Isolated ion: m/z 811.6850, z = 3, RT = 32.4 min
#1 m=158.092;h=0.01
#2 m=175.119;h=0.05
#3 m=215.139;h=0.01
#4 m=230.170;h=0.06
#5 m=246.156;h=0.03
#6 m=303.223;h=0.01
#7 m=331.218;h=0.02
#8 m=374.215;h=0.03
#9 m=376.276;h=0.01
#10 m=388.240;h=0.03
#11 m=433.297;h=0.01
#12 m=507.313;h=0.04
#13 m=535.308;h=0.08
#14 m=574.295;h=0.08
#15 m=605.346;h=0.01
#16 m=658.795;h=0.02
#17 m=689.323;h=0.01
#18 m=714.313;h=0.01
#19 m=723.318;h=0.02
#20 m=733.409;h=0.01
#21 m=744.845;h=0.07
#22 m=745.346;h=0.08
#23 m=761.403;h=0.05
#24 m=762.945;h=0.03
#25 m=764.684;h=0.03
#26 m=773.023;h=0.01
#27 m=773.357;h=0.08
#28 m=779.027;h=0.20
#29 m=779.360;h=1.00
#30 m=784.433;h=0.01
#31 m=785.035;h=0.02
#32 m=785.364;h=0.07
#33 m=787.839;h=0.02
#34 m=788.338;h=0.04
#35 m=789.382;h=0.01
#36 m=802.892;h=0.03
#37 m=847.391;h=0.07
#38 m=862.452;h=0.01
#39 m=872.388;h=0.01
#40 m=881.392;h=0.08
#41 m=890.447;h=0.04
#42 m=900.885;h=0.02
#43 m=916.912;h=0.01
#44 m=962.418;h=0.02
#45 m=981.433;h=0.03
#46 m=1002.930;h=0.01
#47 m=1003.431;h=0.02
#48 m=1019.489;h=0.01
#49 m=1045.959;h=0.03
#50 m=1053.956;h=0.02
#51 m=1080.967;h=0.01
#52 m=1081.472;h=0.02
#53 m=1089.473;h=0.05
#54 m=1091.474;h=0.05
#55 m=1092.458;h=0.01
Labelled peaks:
| m/z | ion |
|---|---|
| 158.092 | y1-17 |
| 175.119 | y1 |
| 230.170 | whole tag |
| 246.156 | y2 |
| 303.223 | a1 |
| 331.218 | b1 |
| 374.215 | y3 |
| 388.240 | b2 |
| 507.313 | a3 |
| 535.308 | b3 |
| 574.295 | y5 |
| 658.795 | y12-98^2 |
| 689.323 | y6 |
| 723.318 | y13-98^2 |
| 733.409 | a5 |
| 744.845 | b11-98^2 |
| 745.346 | b11-98^2 isotope |
| 761.403 | b5 |
| 779.027 | prec-98^3 |
| 787.839 | y14-98^2 |
| 788.338 | y14-98^2 isotope |
| 847.391 | y8 |
| 862.452 | a6 |
| 881.392 | b14-98^2 |
| 890.447 | b6 |
| 900.885 | y16-98^2 |
| 916.912 | b15-98^2 |
| 962.418 | y9 |
| 981.433 | b16-98^2 |
| 1002.930 | y18-98^2 |
| 1003.431 | y18-98^2 isotope |
| 1019.489 | b7 |
Hits:
- [TMT6plex]-TGFPEEES[Phospho]REDGTDAEQAR, confident
PTMs: a TMT 6/10/11-plex tag on the N-terminus and phosphorylation on S8; Chemical formula: C93[13C]4H151N27[15N]O43P; Calculated monoisotopic mass: 2432.0332 Da; Error: -0.0 ppm; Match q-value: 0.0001; From protein: Transport and Golgi organization protein 1 homolog (Mia3, Q8BI84); Protein positions: 652-670; Measured neutral mass: 2432.033 Da; Residues the ladder does not order: P4-E5, S8-E10, G12-T13, A15-E16

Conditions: The material is from Mus musculus. The digestion used trypsin. MS instrument: Orbitrap Fusion Lumos.